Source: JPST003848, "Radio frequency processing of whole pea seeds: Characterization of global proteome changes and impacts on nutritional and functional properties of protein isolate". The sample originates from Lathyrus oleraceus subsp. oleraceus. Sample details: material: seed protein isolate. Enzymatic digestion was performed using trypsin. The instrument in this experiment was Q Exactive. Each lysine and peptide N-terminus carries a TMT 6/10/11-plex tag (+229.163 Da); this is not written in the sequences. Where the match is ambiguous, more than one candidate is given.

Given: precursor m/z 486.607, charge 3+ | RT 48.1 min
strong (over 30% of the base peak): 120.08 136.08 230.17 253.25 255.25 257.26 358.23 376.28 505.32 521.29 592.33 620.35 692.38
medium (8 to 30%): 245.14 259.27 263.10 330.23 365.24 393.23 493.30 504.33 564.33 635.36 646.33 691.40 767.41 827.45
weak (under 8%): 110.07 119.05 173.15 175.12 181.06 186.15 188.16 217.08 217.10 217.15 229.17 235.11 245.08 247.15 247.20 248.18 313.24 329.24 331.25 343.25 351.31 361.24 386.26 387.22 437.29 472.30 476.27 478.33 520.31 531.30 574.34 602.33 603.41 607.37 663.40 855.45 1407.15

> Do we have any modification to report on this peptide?
Nope.

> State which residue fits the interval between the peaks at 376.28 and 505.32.
It works out to 129.04, which fits glutamate (E) (residue mass 129.04).

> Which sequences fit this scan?
1. QYAVFDEK - 0.99

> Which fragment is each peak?
120.08 [Imm-F], 136.08 [Imm-Y], 217.08 [internal DE-CO], 230.17 [whole tag], 235.11 [internal YA], 245.08 [internal DE], 263.10 [internal FD], 330.23 [a(1)], 358.23 [b(1)], 376.28 [y(1)], 493.30 [a(2)], 505.32 [y(2)], 521.29 [b(2)], 564.33 [a(3)], 592.33 [b(3)], 602.33 [y(3)-H2O], 620.35 [y(3)], 663.40 [a(4)], 691.40 [b(4)], 767.41 [y(4)]

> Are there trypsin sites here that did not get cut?
No missed sites.